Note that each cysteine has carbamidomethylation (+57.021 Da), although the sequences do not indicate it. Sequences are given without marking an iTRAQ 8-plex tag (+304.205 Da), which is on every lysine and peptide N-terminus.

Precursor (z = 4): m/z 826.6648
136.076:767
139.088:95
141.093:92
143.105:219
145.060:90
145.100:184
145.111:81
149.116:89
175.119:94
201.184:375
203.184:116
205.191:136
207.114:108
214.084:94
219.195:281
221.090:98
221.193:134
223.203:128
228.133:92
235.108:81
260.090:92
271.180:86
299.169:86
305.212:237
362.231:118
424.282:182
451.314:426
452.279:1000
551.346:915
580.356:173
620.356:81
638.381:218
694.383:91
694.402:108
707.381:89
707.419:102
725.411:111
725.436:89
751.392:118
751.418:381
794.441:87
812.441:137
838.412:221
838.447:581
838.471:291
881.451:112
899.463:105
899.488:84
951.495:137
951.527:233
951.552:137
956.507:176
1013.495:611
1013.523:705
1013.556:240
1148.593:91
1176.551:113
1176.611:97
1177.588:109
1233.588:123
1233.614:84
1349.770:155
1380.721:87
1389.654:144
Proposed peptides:
* FVSSSSGGYGSSFAGGLAGSDGLLSGNEK (high)
Formula: C129[13C]14H223N37[15N]2O50 | Mass error: -6.5 ppm | Matched intensity: 57% | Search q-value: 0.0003 | Species: Felis catus | Neutral mass: 3302.630 Da
Fragment ions:
451.314  y1
580.356  y2
694.402  y3
751.418  y4
838.447  y5
951.552  y6
1380.721  y11
452.279  b1
551.346  b2
638.381  b3
725.411  b4
812.441  b5
899.488  b6
956.507  b7
1013.523  b8
1233.614  b10
794.441  b5-H2O
881.451  b6-H2O
1389.654  b12-H2O
424.282  a1
145.060  internal-SG
207.114  internal-SF-CO
221.090  internal-GY
228.133  internal-GGL
235.108  internal-SF
299.169  internal-AGGL
136.076  Imm-Y
305.212  intact tag

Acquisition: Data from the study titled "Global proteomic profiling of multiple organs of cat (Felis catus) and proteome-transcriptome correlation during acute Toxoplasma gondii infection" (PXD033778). This one is from Felis catus. Recorded for this sample: time: 7 days post-infection. Protein cleavage by trypsin. The experiment used TripleTOF 5600 as its mass spectrometer.